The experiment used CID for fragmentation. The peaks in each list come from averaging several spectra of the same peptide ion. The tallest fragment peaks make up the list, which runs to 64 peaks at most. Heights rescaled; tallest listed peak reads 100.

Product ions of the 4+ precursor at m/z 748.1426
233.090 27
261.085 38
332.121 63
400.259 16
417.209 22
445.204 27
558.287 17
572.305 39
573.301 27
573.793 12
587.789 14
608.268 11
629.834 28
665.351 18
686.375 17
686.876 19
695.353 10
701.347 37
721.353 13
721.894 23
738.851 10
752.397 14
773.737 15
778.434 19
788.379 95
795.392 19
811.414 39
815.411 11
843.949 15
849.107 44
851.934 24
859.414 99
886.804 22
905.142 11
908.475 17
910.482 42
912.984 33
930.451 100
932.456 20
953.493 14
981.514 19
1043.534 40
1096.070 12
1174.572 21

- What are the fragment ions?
  233.09 (a2), 261.09 (b2), 332.12 (b3), 400.26 (y3), 417.21 (a4), 445.20 (b4), 558.29 (b5), 572.31 (y5), 573.30 (y5 M+1), 587.79 (y11 2+), 665.35 (y24 4+), 701.35 (y6), 738.85 (b13 2+), 788.38 (y7), 795.39 (b14 2+), 811.41 (y22 3+), 849.11 (y23 3+), 851.93 (b15 2+), 859.41 (y8), 886.80 (y24 3+), 908.48 (b16 2+), 910.48 (y25 3+), 912.98 (y17 2+), 930.45 (y9), 953.49 (y26 3+), 981.51 (y18 2+), 1043.53 (y10), 1174.57 (y11)

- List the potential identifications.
  MEALLNQDIHPVDILLMLAASEGDRPK, 99%